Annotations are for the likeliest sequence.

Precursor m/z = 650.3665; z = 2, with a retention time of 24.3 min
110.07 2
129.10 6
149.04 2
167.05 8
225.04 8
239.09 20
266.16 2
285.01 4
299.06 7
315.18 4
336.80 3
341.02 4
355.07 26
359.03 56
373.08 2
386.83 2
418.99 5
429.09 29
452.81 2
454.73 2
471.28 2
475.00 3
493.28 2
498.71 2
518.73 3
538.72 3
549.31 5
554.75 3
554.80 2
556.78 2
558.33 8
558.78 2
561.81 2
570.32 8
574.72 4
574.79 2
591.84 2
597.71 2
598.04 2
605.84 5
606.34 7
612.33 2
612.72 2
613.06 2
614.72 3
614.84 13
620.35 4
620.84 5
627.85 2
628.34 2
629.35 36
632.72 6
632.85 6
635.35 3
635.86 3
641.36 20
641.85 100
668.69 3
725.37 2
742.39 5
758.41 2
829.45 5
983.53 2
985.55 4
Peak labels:
ion	m/z
b3	315.18
b4	471.28
y10^2+	493.28
y6	558.33
b11-NH3^2+	561.81
b11^2+	570.32
b12^2+	605.84
b12^2+ isotope	606.34
p-H2O^2+	641.36
p-NH3^2+	641.85
b7-NH3	725.37
b7	742.39
y8	758.41
y9	829.45
b10	983.53
y10	985.55
Top hit: SARRAAELGARAA (0.99)
Molecular formula: C52H94N22O17; Calculated monoisotopic mass: 1298.7167 Da; Mass error: +1.3 ppm; Cleavages seen: 7 of 12; Protein match: Glutathione reductase, mitochondrial (GSR, P00390); Location: 79-91; Neutral mass: 1298.718 Da; Order not shown by the fragments: S1-R3, A6-E7, L8-A10

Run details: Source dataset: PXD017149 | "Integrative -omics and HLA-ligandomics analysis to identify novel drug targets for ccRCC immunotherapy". The sample comes from Homo sapiens. Sample conditions: material: tumor tissue; clinical group: clear cell renal cell carcinoma; extract: HLA class II peptides (Tü39 and L243 immunoprecipitation). No protease digestion was performed before the peptides were measured. Measured on LTQ Orbitrap (HCD).